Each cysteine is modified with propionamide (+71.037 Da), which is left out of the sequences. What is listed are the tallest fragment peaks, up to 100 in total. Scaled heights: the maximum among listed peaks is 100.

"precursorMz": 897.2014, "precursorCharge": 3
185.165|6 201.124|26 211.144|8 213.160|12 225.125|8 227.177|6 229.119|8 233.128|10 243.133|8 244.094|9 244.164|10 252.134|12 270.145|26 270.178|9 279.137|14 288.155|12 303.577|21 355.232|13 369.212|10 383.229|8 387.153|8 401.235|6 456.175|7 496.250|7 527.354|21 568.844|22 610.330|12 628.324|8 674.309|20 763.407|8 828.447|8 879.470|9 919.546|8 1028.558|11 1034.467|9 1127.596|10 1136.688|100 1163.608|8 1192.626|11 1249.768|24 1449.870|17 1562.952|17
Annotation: y5 (527.354) | y10 (1136.688) | y10^2 (568.844) | y11 (1249.768) | y13 (1449.870) | y14 (1562.952) | b2 (201.124) | b3 (288.155) | b4 (401.235) | b10 (1028.558) | b3-H2O (270.145) | b4-H2O (383.229) | int LV-CO (185.165) | int LP (211.144) | int LV (213.160) | int LL (227.177) | int DL (229.119) | int QD (244.094) | int PYVLH (610.330)
What it could be:
1. LSSLVATQDLVISLLPYVLHPLVAK (0.90)
Mods: none
Molecular formula: C127H213N29O34
Monoisotopic mass: 2688.5830 Da
Precursor mass error: -0.2 ppm
From protein: Alpha-aminoadipic semialdehyde synthase, mitochondrial (AASS, A8E657)
Location: 540-564
Organism: Bos taurus
Measured neutral mass: 2688.582 Da

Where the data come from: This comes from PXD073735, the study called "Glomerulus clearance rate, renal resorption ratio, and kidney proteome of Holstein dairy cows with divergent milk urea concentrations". The biological material was derived from Bos taurus. Proteolytic enzyme: trypsin. Measurements were performed with Q Exactive HF as the instrument.